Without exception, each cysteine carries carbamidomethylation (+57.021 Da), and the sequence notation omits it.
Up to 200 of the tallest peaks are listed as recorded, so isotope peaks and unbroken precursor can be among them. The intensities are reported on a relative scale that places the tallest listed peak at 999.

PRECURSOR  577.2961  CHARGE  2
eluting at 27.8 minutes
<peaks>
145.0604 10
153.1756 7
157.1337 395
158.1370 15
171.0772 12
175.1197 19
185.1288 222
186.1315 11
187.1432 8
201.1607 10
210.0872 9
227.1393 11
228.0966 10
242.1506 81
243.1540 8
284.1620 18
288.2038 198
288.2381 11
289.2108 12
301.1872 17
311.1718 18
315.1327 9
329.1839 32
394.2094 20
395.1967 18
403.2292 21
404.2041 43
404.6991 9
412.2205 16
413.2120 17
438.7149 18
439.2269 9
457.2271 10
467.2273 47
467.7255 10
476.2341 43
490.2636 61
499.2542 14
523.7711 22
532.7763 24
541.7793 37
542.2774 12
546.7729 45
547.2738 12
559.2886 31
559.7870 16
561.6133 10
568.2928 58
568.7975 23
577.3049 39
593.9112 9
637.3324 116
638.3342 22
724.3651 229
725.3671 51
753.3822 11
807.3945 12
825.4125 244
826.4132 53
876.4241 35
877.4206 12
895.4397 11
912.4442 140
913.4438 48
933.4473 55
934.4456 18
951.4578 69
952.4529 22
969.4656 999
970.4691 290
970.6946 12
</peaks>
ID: ALGSTSFSDIR
Certainty: 99%
Modified residues: none
Chemical formula: C49H80N14O18
Matched intensity: 86%
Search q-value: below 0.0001
From protein: N-glycosyltransferase (FEAC_09540, A0A0D8FY92)
Residues: 307-317
Species: Ferrimicrobium acidiphilum
Measured neutral mass: 1152.578 Da
Fragment ions:
mz,ion
175.12,y1
288.20,y2
403.23,y3
490.26,y4
637.33,y5
724.37,y6
825.41,y7
413.21,y7^2
912.44,y8
969.47,y9
541.78,y10^2
185.13,b2
242.15,b3
329.18,b4
807.39,y7-H2O
404.20,y7-H2O^2
404.70,y7-NH3^2
951.46,y9-H2O
476.23,y9-H2O^2
532.78,y10-H2O^2
311.17,b4-H2O
412.22,b5-H2O
499.25,b6-H2O
157.13,a2
301.19,a4
568.29,precursor-H2O^2
145.06,int(GS)
158.14,a2 isotope
186.13,b2 isotope
243.15,b3 isotope
542.28,y10^2 isotope
568.80,precursor-H2O^2 isotope
638.33,y5 isotope
725.37,y6 isotope
826.41,y7 isotope
913.44,y8 isotope
952.45,y9-H2O isotope
970.47,y9 isotope

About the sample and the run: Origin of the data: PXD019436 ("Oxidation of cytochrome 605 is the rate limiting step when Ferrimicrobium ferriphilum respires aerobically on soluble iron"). The biological source of the sample is Ferrimicrobium acidiphilum DSM 19497. The sample: strain: DSM 19497; material: cells. The sample was digested using trypsin. How were the spectra acquired? On Orbitrap Fusion, using HCD.